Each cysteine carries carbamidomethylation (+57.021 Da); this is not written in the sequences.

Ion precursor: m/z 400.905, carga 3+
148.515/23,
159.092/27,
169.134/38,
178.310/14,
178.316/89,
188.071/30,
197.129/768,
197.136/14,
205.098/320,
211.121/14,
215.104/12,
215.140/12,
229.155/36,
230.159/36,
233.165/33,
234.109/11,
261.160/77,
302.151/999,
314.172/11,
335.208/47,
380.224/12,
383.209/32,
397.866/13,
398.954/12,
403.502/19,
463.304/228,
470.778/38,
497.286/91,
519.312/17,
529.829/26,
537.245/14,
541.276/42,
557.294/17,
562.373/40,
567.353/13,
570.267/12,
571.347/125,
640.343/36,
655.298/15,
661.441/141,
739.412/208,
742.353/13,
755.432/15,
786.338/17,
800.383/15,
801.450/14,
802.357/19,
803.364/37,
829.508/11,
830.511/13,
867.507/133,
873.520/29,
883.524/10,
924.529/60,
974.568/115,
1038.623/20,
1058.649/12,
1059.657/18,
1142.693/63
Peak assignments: 557.294 (y5), 755.432 (y7), 883.524 (y8), 470.778 (y9(2+)), 541.276 (z5), 640.343 (z6), 739.412 (z7), 867.507 (z8), 924.529 (z9), 519.312 (z10(2+)), 261.160 (b2), 380.224 (b7(2+)), 335.208 (c3), 463.304 (c4), 562.373 (c5), 661.441 (c6), 873.520 (c8), 974.568 (c9), 229.155 (z2+1), 1038.623 (z10+1), 233.165 (a2), 314.172 (int(VVD))
Call: FLGKVVDPTKP
Chance of being right: 0.99
Calculated mass: 1199.6914 Da | Share of listed intensity explained: 31% | Backbone bonds with an ion: 9 of 10 | Precursor neutral mass: 1199.693 Da

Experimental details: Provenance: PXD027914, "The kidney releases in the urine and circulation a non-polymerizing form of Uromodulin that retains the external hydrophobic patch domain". Sample species: Homo sapiens. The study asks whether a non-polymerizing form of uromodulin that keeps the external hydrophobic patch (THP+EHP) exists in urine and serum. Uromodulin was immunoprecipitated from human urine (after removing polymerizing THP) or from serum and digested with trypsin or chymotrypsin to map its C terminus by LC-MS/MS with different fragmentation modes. The sample: method: Orbitrap Fusion Lumos, chymotrypsin digest, EThcD. Digestion: chymotrypsin. The fragments were produced by EThcD.